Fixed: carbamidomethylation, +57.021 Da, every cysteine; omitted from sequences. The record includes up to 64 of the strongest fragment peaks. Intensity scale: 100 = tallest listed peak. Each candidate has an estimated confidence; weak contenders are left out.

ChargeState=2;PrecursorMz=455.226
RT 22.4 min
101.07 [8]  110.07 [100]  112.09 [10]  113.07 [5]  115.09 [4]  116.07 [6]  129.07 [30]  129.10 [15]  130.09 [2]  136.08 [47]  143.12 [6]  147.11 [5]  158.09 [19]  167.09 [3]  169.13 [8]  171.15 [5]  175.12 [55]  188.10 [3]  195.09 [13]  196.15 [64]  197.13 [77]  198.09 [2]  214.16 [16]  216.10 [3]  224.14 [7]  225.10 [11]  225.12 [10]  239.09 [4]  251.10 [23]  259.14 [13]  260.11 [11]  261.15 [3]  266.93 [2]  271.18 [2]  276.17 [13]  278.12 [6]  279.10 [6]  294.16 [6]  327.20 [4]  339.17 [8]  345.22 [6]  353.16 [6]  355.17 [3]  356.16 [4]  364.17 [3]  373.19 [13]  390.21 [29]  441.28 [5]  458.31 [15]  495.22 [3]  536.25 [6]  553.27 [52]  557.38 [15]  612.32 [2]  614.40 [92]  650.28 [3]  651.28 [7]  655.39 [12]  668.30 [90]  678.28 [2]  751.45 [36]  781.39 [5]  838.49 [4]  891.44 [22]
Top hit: QIDYNTR
Confidence: near certain, 99%
Alternative assignments: none found
Modifications: none | Bonds covered: 6 of 6 | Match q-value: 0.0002 | Observed mass: 908.437 Da | Order not fixed by the main ion series: none
Assigned peaks:
101.07 [8](a1)  110.07 [100](n/a)  112.09 [10](immonium R-NH3)  113.07 [5](n/a)  115.09 [4](n/a)  116.07 [6](n/a)  129.07 [30](n/a)  129.10 [15](n/a)  130.09 [2](n/a)  136.08 [47](immonium Y)  143.12 [6](n/a)  147.11 [5](n/a)  158.09 [19](y1-NH3)  167.09 [3](n/a)  169.13 [8](n/a)  171.15 [5](n/a)  175.12 [55](y1)  188.10 [3](n/a)  195.09 [13](n/a)  196.15 [64](n/a)  197.13 [77](n/a)  198.09 [2](n/a)  214.16 [16](a2)  216.10 [3](n/a)  224.14 [7](b2-H2O)  225.10 [11](n/a)  225.12 [10](b2-NH3)  239.09 [4](n/a)  251.10 [23](n/a)  259.14 [13](y2-NH3)  260.11 [11](n/a)  261.15 [3](n/a)  266.93 [2](n/a)  271.18 [2](n/a)  276.17 [13](y2)  278.12 [6](n/a)  279.10 [6](n/a)  294.16 [6](n/a)  327.20 [4](n/a)  339.17 [8](b3-H2O)  345.22 [6](n/a)  353.16 [6](n/a)  355.17 [3](n/a)  356.16 [4](n/a)  364.17 [3](n/a)  373.19 [13](y3-NH3)  390.21 [29](y3)  441.28 [5](n/a)  458.31 [15](n/a)  495.22 [3](n/a)  536.25 [6](y4-NH3)  553.27 [52](y4)  557.38 [15](n/a)  612.32 [2](n/a)  614.40 [92](n/a)  650.28 [3](n/a)  651.28 [7](y5-NH3)  655.39 [12](n/a)  668.30 [90](y5)  678.28 [2](n/a)  751.45 [36](n/a)  781.39 [5](y6)  838.49 [4](n/a)  891.44 [22](n/a)
Probable second peptide in the scan: ASHGVIGIR (2+, m/z 455.27): y3 345.22, b4 353.16, y4 458.31, y5 557.38, y6 614.40

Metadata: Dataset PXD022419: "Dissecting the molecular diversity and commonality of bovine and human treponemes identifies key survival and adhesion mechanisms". Recorded for this sample: material: cell pellet. Digestion protease: trypsin. Source instrument: Q Exactive.